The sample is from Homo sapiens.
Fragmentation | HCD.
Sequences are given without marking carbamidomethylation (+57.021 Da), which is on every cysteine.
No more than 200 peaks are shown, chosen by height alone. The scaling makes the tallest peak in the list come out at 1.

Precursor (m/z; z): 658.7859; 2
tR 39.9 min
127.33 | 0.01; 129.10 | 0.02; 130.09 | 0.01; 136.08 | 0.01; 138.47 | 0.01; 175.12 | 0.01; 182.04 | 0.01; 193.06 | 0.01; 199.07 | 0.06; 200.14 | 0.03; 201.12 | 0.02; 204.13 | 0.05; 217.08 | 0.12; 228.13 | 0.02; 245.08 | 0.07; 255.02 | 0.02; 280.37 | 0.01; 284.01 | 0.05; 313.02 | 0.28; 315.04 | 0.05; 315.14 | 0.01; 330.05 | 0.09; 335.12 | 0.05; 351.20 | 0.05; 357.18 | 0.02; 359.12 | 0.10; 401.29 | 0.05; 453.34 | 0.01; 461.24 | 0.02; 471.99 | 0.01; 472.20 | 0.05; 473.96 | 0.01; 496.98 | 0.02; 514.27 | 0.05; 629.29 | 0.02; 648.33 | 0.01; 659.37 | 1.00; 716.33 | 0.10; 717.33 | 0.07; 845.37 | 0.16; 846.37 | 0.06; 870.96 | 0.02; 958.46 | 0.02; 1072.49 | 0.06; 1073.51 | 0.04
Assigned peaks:
mz,ion
204.13,y2 +GK
351.20,y3 +F
514.27,y4 +Y
629.29,y5 +D
716.33,y6 +S
845.37,y7 +E
958.46,y8 +L
1072.49,y9 +N
245.08,b2 +DE
359.12,b3 +N
472.20,b4 +L
129.10,y1-H2O
130.09,y1-NH3
217.08,a2
200.14,int. NL-CO
228.13,int. NL
357.18,int. ENL
136.08,imm Y
717.33,y6 13C
846.37,y7 13C
Likeliest peptide: DENLESDYFGK
How sure: very high
Mods: none; Chemical formula: C57H81N13O23; Calculated monoisotopic mass: 1315.5568 Da; Intensity explained: 36%; Cleavages seen: 8 of 10; Protein match: Interleukin-18 (IL18, Q14116); Position in protein: 30-40; Order not fixed by the main ion series: D1-E2, G10-K11